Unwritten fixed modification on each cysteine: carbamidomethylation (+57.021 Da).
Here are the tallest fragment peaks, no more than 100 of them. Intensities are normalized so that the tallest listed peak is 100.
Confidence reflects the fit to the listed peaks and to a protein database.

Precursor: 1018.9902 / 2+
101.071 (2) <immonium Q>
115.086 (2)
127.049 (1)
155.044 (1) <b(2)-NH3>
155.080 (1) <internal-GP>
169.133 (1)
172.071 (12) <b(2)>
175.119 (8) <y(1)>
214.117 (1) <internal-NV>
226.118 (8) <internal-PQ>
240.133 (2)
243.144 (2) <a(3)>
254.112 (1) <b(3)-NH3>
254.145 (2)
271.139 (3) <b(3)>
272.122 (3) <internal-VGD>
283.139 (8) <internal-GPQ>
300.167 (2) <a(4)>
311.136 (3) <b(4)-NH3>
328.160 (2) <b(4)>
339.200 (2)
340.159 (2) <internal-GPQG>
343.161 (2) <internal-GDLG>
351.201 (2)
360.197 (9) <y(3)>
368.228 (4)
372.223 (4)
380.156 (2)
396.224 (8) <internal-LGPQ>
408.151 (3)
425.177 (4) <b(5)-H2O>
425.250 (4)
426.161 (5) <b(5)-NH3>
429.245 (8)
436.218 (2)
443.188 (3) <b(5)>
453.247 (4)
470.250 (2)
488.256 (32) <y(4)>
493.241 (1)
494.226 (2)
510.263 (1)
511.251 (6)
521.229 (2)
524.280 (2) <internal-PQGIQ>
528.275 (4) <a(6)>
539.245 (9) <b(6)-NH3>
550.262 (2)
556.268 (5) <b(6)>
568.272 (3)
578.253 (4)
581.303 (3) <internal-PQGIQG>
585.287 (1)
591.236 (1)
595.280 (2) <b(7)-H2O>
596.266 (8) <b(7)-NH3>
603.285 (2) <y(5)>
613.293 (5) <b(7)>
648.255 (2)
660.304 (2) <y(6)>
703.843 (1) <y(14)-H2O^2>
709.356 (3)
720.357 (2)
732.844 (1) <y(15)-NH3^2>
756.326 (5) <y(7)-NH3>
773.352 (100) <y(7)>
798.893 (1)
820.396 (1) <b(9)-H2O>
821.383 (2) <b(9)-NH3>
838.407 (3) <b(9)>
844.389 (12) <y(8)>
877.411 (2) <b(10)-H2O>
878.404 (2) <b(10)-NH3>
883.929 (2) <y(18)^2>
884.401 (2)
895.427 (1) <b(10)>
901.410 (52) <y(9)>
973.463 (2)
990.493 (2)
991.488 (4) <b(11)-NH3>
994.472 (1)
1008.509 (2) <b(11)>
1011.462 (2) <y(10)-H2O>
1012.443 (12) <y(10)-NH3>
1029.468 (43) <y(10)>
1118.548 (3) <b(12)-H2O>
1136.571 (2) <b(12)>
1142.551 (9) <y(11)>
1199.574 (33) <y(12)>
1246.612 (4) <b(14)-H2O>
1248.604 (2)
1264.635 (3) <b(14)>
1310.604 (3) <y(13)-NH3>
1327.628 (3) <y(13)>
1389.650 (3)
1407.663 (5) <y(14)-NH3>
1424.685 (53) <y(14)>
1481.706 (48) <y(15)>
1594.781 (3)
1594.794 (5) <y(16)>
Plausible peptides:
  GNVGDLGPQGIQGAP(ox)GDQGQR (probable)
Chemical formula: C82H133N29O32 | Theoretical neutral mass: 2035.9671 Da | Mass error: -0.6 ppm | Intensity explained: 87% | Bond coverage: 18 of 20 | Source protein: Collagen, type IX, alpha 1a precursor (col9a1a, B3DJC9) | Location: 246-266 | Taxon: Danio rerio | Neutral mass: 2035.966 Da | Residues whose order the peaks leave open: G1-N2, G19-Q20

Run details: The sample material stems from Danio rerio. 25 larval heads lysed in LYSE buffer with beads and sonication; iST kit (PreOmics) digestion; C18 nano-LC (Ultimate 3000 RSLCnano) on Q Exactive, HCD; MaxQuant label-free quantification. Recorded for this sample: material: larval heads. Digestion was done with trypsin. MS used: Q Exactive. The software merged each recognised isotope cluster into one peak at charge 1.